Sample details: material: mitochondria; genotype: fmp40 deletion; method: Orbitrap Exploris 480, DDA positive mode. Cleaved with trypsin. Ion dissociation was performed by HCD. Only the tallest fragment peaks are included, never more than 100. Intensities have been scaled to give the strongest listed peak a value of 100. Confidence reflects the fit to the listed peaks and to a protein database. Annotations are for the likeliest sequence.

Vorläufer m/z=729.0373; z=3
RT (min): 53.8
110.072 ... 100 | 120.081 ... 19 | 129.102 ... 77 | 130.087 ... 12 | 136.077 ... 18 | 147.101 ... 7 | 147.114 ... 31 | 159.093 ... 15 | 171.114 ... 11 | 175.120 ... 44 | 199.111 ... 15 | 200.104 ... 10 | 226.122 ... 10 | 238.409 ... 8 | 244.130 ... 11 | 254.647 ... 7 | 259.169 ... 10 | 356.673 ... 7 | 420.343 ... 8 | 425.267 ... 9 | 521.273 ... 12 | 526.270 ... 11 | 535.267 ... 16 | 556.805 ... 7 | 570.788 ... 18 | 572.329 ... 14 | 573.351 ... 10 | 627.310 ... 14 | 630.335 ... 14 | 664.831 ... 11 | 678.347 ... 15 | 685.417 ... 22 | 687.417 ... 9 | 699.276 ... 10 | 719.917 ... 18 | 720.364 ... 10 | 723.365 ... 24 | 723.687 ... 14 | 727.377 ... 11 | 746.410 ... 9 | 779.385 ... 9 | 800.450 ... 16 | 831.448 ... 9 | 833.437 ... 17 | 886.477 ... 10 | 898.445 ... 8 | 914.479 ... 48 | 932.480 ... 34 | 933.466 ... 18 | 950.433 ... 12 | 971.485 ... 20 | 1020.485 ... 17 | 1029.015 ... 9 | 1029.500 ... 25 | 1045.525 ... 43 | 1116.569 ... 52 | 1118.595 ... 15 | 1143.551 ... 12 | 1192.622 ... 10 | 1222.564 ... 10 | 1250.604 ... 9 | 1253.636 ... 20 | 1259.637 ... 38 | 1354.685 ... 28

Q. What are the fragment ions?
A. imm(H) = 110.072; imm(F) = 120.081; y1 = 175.120; b2-H2O = 226.122; b2 = 244.130; y3 = 425.267; b10-H2O²⁺ = 526.270; b10²⁺ = 535.267; b11²⁺ = 570.788; y4 = 572.329; y10²⁺ = 627.310; y5 = 685.417; precursor-NH3³⁺ = 723.365; y12²⁺ = 727.377; y6 = 800.450; y7 = 914.479; b9 = 932.480; y17²⁺ = 971.485; y18-NH3²⁺ = 1020.485; y18²⁺ = 1029.015; y8 = 1045.525; y9 = 1116.569; y10 = 1253.636; y11 = 1354.685

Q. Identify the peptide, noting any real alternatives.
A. KDSNSSIVTHAMNDIFLHR [confident, 99%]

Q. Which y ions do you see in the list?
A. y1, y3, y4, y5, y6, y7, y8, y9, y10, y11, y12, y17 and y18.